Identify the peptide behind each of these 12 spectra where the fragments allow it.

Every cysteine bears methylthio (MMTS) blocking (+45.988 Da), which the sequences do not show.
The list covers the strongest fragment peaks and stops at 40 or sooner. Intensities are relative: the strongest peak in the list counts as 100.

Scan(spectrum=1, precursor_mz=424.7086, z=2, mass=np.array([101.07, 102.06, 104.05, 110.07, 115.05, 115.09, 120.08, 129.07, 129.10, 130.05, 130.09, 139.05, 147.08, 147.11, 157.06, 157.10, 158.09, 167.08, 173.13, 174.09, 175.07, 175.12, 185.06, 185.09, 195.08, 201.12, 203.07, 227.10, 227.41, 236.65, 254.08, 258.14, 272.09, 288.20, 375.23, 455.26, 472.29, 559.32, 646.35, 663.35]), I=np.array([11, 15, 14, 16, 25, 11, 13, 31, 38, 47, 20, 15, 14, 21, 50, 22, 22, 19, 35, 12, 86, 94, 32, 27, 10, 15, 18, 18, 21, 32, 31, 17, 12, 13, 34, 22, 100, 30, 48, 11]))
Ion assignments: int SP-CO 157.10 | y1-NH3+ 158.09 | int SP-H2O 167.08 | int SL-CO 173.13 | a2+ 175.07 | y1+ 175.12 | b2-H2O+ 185.06 | int SP 185.09 | int SL 201.12 | b2+ 203.07 | y4++ 236.65 | b3-H2O+ 272.09 | y2+ 288.20 | y3+ 375.23 | y4-NH3+ 455.26 | y4+ 472.29 | y5+ 559.32 | y6+ 646.35
Putative IDs:
1) DSSSPSLR | near certain, 99%
Matched intensity: 59% | Bond coverage: 6 of 7 | Species: Homo sapiens | Precursor neutral mass: 847.403 Da

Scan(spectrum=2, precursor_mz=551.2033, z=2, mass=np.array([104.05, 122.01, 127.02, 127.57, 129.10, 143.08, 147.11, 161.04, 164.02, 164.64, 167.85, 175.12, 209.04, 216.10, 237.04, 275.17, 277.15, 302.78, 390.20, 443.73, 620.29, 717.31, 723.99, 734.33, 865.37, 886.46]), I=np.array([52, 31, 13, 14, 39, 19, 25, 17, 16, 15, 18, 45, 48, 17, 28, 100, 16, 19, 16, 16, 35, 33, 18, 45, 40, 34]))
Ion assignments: imm M 104.05 | a1+ 122.01 | y1-H2O+ 129.10 | y1+ 147.11 | a2+ 209.04 | int NT 216.10 | b2+ 237.04 | y3+ 275.17 | y4+ 390.20 | y6+ 620.29 | y7+ 734.33 | y8+ 865.37
Putative IDs:
1) CSMNTEDGAK | near certain, 99%
Matched intensity: 62% | Bond coverage: 6 of 9 | Species: Homo sapiens | Precursor neutral mass: 1100.392 Da

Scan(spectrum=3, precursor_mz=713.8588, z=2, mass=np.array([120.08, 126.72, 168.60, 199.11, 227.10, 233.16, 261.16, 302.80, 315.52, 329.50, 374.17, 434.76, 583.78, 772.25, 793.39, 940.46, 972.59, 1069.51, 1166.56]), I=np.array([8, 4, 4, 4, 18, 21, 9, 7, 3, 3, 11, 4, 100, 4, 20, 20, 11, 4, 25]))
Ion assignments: imm F 120.08 | int PE-CO 199.11 | int PE 227.10 | a2+ 233.16 | b2+ 261.16 | int PEF 374.17 | y10++ 583.78 | y7+ 793.39 | y8+ 940.46 | y9+ 1069.51 | y10+ 1166.56
Putative IDs:
1) FLPEFPSCSLLK | very likely, 90%
Matched intensity: 86% | Bond coverage: 4 of 11 | Species: Homo sapiens | Precursor neutral mass: 1425.703 Da

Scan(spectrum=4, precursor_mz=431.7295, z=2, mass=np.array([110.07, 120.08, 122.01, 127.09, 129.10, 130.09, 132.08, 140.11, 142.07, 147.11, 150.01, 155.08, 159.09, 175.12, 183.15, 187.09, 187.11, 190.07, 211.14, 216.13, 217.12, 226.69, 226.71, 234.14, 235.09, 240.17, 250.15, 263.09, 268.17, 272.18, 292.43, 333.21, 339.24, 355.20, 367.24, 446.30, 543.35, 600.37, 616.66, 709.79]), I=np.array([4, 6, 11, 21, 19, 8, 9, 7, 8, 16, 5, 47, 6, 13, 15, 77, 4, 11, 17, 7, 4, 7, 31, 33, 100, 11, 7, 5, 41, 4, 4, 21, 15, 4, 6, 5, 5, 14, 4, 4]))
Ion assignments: a1+ 122.01 | y1-H2O+ 129.10 | y1-NH3+ 130.09 | y1+ 147.11 | y2-H2O+ 216.13 | y2-NH3+ 217.12 | y2+ 234.14 | a2+ 235.09 | b2+ 263.09 | int LGP 268.17 | y5++ 272.18 | y3+ 333.21 | int GPLV 367.24 | y4+ 446.30 | y5+ 543.35 | y6+ 600.37
Putative IDs:
1) CLGPLVSK | near certain, 99%
Matched intensity: 47% | Bond coverage: 6 of 7 | Species: Homo sapiens | Precursor neutral mass: 861.444 Da

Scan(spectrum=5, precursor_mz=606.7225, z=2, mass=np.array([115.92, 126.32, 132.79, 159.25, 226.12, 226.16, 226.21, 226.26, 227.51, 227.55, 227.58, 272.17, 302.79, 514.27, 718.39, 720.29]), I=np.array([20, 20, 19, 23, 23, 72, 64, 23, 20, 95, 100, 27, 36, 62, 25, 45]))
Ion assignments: y4+ 514.27 | y6+ 720.29
Putative IDs:
1) GASCQGCPNQR | toss-up, 60%
Precursor neutral mass: 1211.430 Da

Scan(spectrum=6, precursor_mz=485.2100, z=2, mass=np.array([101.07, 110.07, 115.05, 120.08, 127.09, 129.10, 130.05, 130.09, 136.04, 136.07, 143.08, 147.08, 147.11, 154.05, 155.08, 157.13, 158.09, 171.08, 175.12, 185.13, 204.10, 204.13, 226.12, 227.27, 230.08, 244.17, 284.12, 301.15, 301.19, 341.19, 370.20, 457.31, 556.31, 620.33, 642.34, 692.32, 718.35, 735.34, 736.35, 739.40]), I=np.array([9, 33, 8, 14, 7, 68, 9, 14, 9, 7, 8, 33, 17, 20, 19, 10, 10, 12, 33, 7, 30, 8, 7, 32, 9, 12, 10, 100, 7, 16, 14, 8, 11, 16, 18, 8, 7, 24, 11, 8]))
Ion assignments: y1-NH3+ 158.09 | b2-CH4SO+ 171.08 | y1+ 175.12 | y5+ 620.33 | y6+ 735.34
Putative IDs:
1) SM(ox)DNMTVR | very likely, 90%
Matched intensity: 13% | Bond coverage: 3 of 7 | Species: Homo sapiens | Precursor neutral mass: 968.405 Da

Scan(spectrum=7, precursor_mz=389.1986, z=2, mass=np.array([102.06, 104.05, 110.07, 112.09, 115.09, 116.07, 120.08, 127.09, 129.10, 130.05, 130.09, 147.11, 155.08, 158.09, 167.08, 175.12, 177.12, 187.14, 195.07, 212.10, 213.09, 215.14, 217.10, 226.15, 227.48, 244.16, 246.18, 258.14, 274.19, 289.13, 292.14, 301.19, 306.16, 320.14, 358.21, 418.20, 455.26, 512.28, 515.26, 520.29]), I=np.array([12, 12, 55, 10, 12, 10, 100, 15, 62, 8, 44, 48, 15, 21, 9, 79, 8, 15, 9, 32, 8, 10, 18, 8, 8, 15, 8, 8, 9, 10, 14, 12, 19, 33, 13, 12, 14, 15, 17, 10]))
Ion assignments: y1-H2O+ 129.10 | y1-NH3+ 130.09 | y1+ 147.11 | y2-H2O+ 226.15 | y2+ 244.16 | y3+ 301.19 | y4+ 358.21 | y5+ 455.26 | y6+ 512.28
Putative IDs:
1) (pyro)-QGPGPGGPK | near certain, 99%
Matched intensity: 28% | Bond coverage: 6 of 8 | Species: Homo sapiens | Precursor neutral mass: 776.383 Da

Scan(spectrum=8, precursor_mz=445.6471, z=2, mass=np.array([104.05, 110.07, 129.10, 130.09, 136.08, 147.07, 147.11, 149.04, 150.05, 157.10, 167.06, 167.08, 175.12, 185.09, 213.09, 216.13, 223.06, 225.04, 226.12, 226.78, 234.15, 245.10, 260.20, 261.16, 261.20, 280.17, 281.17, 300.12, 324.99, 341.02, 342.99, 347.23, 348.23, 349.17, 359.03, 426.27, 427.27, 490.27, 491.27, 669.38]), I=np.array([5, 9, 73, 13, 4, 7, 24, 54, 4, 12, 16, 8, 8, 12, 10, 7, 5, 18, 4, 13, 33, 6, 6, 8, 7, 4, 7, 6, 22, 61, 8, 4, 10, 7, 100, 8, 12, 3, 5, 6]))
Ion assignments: imm M 104.05 | y1-H2O+ 129.10 | y1-NH3+ 130.09 | y1+ 147.11 | y2+ 261.16
Putative IDs:
1) MSCM(ox)DNK | toss-up, 55%
2) M(ox)SCMDNK | long shot, 35%
The site of the modification is ambiguous.
Species: Homo sapiens | Precursor neutral mass: 889.280 Da

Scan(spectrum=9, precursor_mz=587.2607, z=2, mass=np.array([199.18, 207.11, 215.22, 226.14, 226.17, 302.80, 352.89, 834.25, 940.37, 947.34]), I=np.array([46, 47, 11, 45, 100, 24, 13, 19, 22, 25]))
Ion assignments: a2+ 199.18 | y7+ 834.25 | b8+ 940.37 | y8+ 947.34
Putative IDs:
1) LILCCNSTSK | very likely, 90%
Matched intensity: 32% | Bond coverage: 3 of 9 | Species: Homo sapiens | Precursor neutral mass: 1172.507 Da

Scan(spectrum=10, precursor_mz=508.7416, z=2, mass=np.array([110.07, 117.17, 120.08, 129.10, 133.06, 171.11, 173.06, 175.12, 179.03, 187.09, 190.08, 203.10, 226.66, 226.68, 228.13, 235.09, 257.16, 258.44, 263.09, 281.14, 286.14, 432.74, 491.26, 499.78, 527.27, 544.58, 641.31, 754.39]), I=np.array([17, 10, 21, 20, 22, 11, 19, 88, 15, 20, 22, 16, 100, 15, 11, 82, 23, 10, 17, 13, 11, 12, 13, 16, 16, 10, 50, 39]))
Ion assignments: imm H 110.07 | y1+ 175.12 | int IN 228.13 | a2+ 235.09 | b2+ 263.09 | y4+ 527.27 | y5+ 641.31 | y6+ 754.39
Putative IDs:
1) CIINNTHR | near certain, 99%
Matched intensity: 45% | Bond coverage: 4 of 7 | Precursor neutral mass: 1015.469 Da

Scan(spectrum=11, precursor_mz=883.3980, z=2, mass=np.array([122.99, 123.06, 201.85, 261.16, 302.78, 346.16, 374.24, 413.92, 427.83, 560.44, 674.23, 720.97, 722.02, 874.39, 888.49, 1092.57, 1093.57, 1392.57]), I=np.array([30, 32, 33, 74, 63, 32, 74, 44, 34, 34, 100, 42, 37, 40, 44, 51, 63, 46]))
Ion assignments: y2+ 261.16 | y3+ 374.24 | b6+ 674.23 | precursor-H2O++ 874.39 | y10+ 1092.57 | y10+ iso1 1093.57 | b13+ 1392.57
Putative IDs:
1) (pyro)-QLCDNAGFDATNILNK | very likely, 90%
Matched intensity: 51% | Bond coverage: 3 of 15 | Species: Homo sapiens | Precursor neutral mass: 1764.781 Da

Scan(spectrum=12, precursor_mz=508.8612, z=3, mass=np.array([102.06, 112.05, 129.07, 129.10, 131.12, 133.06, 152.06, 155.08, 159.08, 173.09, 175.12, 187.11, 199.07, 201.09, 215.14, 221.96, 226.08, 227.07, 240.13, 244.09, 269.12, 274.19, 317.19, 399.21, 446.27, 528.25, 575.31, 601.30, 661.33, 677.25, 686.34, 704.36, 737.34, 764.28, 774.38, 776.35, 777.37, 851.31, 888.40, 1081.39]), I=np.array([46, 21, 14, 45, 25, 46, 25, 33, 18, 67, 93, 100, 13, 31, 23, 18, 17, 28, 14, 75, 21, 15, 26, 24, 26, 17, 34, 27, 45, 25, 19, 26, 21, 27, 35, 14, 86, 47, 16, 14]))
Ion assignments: imm E 102.06 | a2+ 173.09 | y1+ 175.12 | b2+ 201.09 | y3+ 399.21 | y4+ 528.25 | y5+ 677.25 | y6+ 764.28 | y7+ 851.31 | y9+ 1081.39
Putative IDs:
1) AEDQTESSCESHR | near certain, 99%
Matched intensity: 30% | Bond coverage: 8 of 12 | Species: Homo sapiens | Precursor neutral mass: 1523.562 Da

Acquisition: Organism of origin: Homo sapiens. Sample conditions: strain: HEK293T; material: whole-cell lysate; extract: none (whole-cell digest); pool: Control-PEROXO and HA-PEROXO cells combined, high pH fractionated. The digestion used trypsin. Acquisition instrument: Q Exactive HF-X.